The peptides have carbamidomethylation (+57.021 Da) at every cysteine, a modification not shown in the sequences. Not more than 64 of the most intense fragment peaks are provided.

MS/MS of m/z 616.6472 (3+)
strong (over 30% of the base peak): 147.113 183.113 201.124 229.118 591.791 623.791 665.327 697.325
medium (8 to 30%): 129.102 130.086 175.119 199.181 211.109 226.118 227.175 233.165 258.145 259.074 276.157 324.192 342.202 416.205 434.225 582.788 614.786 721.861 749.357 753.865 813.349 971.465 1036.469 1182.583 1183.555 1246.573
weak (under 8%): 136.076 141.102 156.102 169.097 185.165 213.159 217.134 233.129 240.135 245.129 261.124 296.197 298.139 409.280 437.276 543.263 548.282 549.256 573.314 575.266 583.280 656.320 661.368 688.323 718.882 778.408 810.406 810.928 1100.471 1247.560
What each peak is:
y1	147.113
y2	276.157
y4	434.225
y5	549.256
y10++	575.266
y11	1246.573
y11++	623.791
y12++	697.325
y13++	753.865
y14++	810.406
b2	229.118
b3	342.202
y1-H2O	129.102
y1-NH3	130.086
y2-H2O	258.145
y10-CH4SO++	543.263
y11-CH4SO	1182.583
y11-CH4SO++	591.791
y11-H2O++	614.786
y12-CH4SO++	665.327
y12-H2O++	688.323
y14-CH4SO++	778.408
b2-H2O	211.109
b3-H2O	324.192
b4-H2O	437.276
a2	201.124
int(PA-CO)	141.102
int(PA)	169.097
int(VL-CO)	185.165
int(LL-CO)	199.181
int(VL)	213.159
int(FP-CO)	217.134
int(LL)	227.175
int(FP)	245.129
Proposed peptides:
1. EVLLFPAM[Oxidation]RPEDGTEK	99%
Modified residues: oxidation on M8
Explained intensity: 75%
Cleavages seen: 9 of 15
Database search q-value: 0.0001

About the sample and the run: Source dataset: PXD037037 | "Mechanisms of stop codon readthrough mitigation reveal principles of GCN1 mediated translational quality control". Species in the dataset: Caenorhabditis elegans and Homo sapiens. Enzyme used for proteolysis: trypsin. Instrument: Q Exactive HF, HCD.